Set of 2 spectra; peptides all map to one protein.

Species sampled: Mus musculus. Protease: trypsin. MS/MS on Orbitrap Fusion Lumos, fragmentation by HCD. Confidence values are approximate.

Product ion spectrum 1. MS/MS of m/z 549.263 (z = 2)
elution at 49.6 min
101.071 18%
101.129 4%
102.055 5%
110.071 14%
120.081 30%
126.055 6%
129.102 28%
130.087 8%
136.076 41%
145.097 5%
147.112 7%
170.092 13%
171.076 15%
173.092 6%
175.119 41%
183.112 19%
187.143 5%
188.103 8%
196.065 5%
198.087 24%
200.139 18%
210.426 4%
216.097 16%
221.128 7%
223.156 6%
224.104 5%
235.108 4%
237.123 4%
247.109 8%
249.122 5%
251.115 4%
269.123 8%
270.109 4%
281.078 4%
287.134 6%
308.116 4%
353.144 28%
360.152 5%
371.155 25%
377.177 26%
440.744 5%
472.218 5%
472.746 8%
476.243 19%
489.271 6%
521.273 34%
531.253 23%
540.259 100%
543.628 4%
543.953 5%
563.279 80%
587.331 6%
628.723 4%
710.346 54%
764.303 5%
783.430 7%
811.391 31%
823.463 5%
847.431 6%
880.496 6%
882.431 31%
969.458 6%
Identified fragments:
- a1, 101.071
- F immonium, 120.081
- internal-AT-CO, 145.097
- internal-AT, 173.092
- y1, 175.119
- a2, 188.103
- b2-H2O, 198.087
- b2, 216.097
- internal-TF-CO, 221.128
- internal-FS, 235.108
- internal-TF, 249.122
- b3-H2O, 269.123
- b3-NH3, 270.109
- b3, 287.134
- y3-NH3, 360.152
- b4-NH3, 371.155
- y3, 377.177
- y4, 476.243
- precursor-H2O++, 540.259
- y5, 563.279
- y6, 710.346
- y7, 811.391
- y8, 882.431
- y9, 969.458
Candidate: QSATFSVSDR
Est. probability: 0.99

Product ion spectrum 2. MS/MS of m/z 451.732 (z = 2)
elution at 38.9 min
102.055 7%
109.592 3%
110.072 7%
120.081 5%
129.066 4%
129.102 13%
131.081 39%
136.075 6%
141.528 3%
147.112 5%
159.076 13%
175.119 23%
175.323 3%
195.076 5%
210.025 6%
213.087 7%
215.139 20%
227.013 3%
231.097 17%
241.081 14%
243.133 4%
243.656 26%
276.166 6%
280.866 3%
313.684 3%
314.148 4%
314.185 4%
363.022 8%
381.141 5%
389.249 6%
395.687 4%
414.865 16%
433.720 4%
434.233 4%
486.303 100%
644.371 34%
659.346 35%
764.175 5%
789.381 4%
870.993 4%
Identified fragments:
- a1, 102.055
- internal-GT-CO, 131.081
- internal-GT, 159.076
- y1, 175.119
- internal-LT, 215.139
- a2, 231.097
- b2-H2O, 241.081
- y4++, 243.656
- y2, 276.166
- y6-H2O++, 313.684
- y3, 389.249
- y4, 486.303
- y6, 644.371
Candidate: EEGTPLTR
Est. probability: 0.99

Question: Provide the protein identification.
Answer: Nucleolar complex protein 2 homolog (Noc2l, Q9WV70).

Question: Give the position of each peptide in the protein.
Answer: QSATFSVSDR (590-599), EEGTPLTR (611-618).

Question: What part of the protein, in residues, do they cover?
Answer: 18 of 747 amino acid residues (2%).